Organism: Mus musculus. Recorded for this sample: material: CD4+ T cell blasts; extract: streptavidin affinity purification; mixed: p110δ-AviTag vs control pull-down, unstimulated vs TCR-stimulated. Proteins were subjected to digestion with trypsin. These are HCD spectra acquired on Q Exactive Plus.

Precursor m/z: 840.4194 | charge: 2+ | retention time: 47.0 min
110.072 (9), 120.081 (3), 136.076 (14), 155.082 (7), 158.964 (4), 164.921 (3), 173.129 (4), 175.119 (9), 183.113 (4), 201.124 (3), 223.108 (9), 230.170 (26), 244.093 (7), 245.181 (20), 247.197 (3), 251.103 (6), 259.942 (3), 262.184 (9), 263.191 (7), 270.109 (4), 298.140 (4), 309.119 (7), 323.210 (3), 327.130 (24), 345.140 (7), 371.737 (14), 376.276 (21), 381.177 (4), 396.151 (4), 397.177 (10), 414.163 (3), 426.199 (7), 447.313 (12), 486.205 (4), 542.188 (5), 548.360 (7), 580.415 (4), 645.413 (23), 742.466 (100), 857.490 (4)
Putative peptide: GDATVSYEDPPTAK(tmt) (confidence 99%)
Calculated monoisotopic mass: 1678.8253 Da
Precursor error: -0.6 ppm
Bond coverage: 8 of 13
Protein: RNA-binding protein EWS (Ewsr1, Q61545)
Location: 410-423
Measured neutral mass: 1678.824 Da
Residues the ladder does not order: G1-A3, V5-E8
Explained peaks: immonium Y 136.076; int(TV-CO) 173.129; int(TV-H2O) 183.113; int(TV) 201.124; int(SY-CO) 223.108; intact tag 230.170; b3 244.093; int(SY) 251.103; b4-H2O 327.130; b4 345.140; y1 376.276; b5-H2O 426.199; y2 447.313; y3 548.360; y4 645.413; y5 742.466; y6 857.490